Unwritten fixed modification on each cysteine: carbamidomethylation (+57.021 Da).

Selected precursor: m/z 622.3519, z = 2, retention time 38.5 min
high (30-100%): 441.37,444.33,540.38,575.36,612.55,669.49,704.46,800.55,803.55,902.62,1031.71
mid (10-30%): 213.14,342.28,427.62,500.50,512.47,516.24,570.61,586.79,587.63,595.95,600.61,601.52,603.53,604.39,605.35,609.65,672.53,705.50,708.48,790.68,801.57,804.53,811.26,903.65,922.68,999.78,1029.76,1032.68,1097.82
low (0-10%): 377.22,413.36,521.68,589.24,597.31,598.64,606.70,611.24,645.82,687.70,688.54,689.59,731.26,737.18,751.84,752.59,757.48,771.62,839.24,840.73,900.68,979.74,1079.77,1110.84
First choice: IVEVVEMPSLK
Estimated probability: 0.85
Also possible: LVEVVEMPSLK (prob. 0.10)
Mass alone cannot separate the I and L versions.
Formula: C56H98N12O17S
Theoretical neutral mass: 1242.6894 Da
Error: -0.1 ppm
Explained intensity: 60%
Cleavages seen: 7 of 10
Precursor neutral mass: 1242.689 Da
Peptide ends: one end was not made by the enzyme
Matched peaks for the first candidate: b2 = 213.14, b3 = 342.28, a4 = 413.36, b4 = 441.37, y4 = 444.33, a5 = 512.47, b5 = 540.38, y5 = 575.36, b6 = 669.49, y6 = 704.46, y6+i = 705.50, b7 = 800.55, b7+i = 801.57, y7 = 803.55, y7+i = 804.53, y8 = 902.62, y8+i = 903.65, y9 = 1031.71, y9+i = 1032.68, b10-H2O = 1079.77, b10 = 1097.82

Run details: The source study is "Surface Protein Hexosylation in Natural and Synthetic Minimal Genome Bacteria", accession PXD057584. Species listed for the study: Mycoplasmoides genitalium G37 and Mycoplasma mycoides subsp. capri str. GM12. Recorded for this sample: strain: JCVI-Syn3A; material: membrane-enriched cell fraction; genotype: synthetic minimal genome; medium: SP4 medium with 3 mg/mL maltose; time: stationary phase; extract: trypsin/Lys-C digest, C18 cleanup. enzyme=trypsin. Acquired on LTQ Orbitrap Velos Pro. Fragment m/z values are accurate only to about 0.5.